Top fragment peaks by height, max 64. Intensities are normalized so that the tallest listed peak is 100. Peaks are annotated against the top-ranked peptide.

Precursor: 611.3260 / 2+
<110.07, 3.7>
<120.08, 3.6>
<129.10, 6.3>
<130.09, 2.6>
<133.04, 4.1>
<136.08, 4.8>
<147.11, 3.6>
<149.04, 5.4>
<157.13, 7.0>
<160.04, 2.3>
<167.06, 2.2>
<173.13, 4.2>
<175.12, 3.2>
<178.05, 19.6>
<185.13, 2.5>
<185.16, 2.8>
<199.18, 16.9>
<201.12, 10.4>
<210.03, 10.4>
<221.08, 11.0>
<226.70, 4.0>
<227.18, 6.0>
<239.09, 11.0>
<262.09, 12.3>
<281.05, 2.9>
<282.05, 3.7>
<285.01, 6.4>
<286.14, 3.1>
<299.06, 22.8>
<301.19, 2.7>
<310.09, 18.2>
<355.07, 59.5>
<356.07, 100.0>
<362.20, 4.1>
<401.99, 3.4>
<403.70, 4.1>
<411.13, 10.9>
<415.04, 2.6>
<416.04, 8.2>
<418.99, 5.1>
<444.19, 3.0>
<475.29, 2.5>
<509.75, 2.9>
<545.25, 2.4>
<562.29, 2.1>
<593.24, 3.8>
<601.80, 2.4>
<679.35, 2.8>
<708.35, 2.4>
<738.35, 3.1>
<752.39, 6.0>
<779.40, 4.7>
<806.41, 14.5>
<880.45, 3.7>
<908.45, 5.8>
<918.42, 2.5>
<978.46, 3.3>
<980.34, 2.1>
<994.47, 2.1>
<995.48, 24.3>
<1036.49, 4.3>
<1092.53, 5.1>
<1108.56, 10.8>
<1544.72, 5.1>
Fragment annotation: 129.10: y1-H2O; 130.09: y1-NH3; 136.08: imm. Y; 147.11: y1; 199.18: a2; 227.18: b2; 362.20: y3; 475.29: y4; 752.39: y6; 880.45: y7; 978.46: y8-NH3; 995.48: y8; 1108.56: y9
Match: ILDQNYINTK 0.99
Mods: none
Formula: C54H88N14O18
Monoisotopic mass: 1220.6401 Da
Backbone bonds with an ion: 7 of 9
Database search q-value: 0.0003
Protein's organism: Homo sapiens
Observed mass: 1220.637 Da
Peptide ends: one end was not made by the enzyme

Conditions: The origin of the sample is Homo sapiens. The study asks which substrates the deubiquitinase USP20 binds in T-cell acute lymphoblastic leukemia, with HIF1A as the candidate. Sample conditions: material: cell lysate immunoprecipitate; genotype: USP20-Flag overexpression; treatment: anti-Flag (USP20-Flag) pull-down. Digest: trypsin. Instrument: Orbitrap Exploris 480. Fragment m/z values are singly charged equivalents where a charge could be assigned, and as recorded otherwise.